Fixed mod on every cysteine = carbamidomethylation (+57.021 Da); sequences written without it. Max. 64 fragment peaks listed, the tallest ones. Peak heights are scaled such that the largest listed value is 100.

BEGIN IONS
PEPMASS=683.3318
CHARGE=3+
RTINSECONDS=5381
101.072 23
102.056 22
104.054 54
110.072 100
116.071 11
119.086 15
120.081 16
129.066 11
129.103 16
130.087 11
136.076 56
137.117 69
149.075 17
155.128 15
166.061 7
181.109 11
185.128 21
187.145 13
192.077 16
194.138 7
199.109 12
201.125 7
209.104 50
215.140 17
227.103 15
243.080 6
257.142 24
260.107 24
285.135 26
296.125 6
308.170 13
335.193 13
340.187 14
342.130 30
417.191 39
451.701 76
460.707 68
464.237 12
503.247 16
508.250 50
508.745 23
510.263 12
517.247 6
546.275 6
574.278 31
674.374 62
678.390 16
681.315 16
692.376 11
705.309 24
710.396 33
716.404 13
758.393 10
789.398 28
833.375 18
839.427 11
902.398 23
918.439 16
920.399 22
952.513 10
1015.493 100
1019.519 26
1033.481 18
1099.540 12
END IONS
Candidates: {"AHVEHMQSLPEDPLETSK": 0.99}
Modifications: none
Mass error: +2.7 ppm
Matched intensity: 64%
From protein: PR domain zinc finger protein 2 (PRDM2, Q13029)
Organism: Homo sapiens
Assigned peaks:
mz,ion
110.072,immonium H
1015.493,y(9)+
451.701,b(8)-H2O++
460.707,b(8)++
674.374,y(6)+
104.054,immonium M
209.104,b(2)+
508.250,y(9)++
417.191,b(7)++
574.278,b(5)+
342.130,internal PED
789.398,y(7)+
705.309,b(6)+
260.107,internal MQ
101.072,immonium Q
902.398,b(8)-H2O+
102.056,immonium E
920.399,b(8)+
1033.481,b(9)+
833.375,b(7)+
129.103,y(1)-H2O+
918.439,y(8)+
227.103,internal PE
340.187,internal LPE
308.170,b(3)+
335.193,y(3)+
199.109,internal PE-CO
464.237,y(4)+
130.087,y(1)-NH3+
181.109,a(2)+
201.125,internal SL
546.275,a(5)+
517.247,b(9)++

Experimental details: This one is from Homo sapiens. Recorded for this sample: material: cultured cells; method: SILAC triplex (light, medium, heavy), Q Exactive HCD DDA; mixed cell types: embryonic stem cells, embryonic stem cell-derived MSC, bone marrow-derived MSC; extract: chromatin-bound protein fraction; fraction: 3. Enzyme: trypsin. Which fragmentation method? HCD.